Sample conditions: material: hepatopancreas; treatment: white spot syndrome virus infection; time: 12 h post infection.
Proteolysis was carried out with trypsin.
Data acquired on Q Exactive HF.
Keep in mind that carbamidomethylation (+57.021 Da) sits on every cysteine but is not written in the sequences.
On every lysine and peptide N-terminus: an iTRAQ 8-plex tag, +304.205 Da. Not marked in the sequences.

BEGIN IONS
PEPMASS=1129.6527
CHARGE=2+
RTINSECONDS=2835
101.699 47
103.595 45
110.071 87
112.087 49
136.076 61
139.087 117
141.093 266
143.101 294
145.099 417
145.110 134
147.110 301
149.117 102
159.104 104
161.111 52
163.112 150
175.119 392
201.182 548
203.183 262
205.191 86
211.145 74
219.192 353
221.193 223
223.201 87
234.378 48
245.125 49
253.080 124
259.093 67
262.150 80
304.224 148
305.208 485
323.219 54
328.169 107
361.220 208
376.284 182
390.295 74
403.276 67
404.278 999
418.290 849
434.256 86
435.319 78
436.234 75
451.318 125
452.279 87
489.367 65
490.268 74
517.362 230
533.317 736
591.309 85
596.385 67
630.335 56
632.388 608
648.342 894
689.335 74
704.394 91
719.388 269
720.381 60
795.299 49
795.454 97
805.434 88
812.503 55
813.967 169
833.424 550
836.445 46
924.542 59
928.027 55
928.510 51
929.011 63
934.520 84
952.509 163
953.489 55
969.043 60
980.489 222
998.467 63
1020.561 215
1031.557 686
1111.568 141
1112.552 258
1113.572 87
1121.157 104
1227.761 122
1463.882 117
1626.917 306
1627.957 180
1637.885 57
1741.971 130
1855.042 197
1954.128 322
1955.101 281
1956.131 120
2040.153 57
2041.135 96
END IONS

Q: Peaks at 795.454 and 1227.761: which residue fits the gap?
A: Gap 432.307: lysine (K) with an iTRAQ 8-plex tag, residue mass 432.300.

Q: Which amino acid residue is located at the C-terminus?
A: R, arginine.

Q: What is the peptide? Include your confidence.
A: VLDYKPVMITEVSR
Confidence: 99%

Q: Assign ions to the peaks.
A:
| m/z | ion |
|---|---|
| 175.119 | y1 |
| 262.150 | y2 |
| 361.220 | y3 |
| 490.268 | y4 |
| 591.309 | y5 |
| 704.394 | y6 |
| 934.520 | y8 |
| 1031.557 | y9 |
| 1463.882 | y10 |
| 1626.917 | y11 |
| 813.967 | y11 2+ |
| 1741.971 | y12 |
| 1855.042 | y13 |
| 928.027 | y13 2+ |
| 404.278 | b1 |
| 517.362 | b2 |
| 632.388 | b3 |
| 795.454 | b4 |
| 1227.761 | b5 |
| 245.125 | y2-NH3 |
| 805.434 | y11-NH3 2+ |
| 376.284 | a1 |
| 489.367 | a2 |
| 1121.157 | p-NH3 2+ |
| 328.169 | internal PVM |
| 112.087 | immonium R-NH3 |
| 136.076 | immonium Y |

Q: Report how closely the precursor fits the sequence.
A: The calculated m/z comes out at 1129.6556, for an error of -2.5 ppm.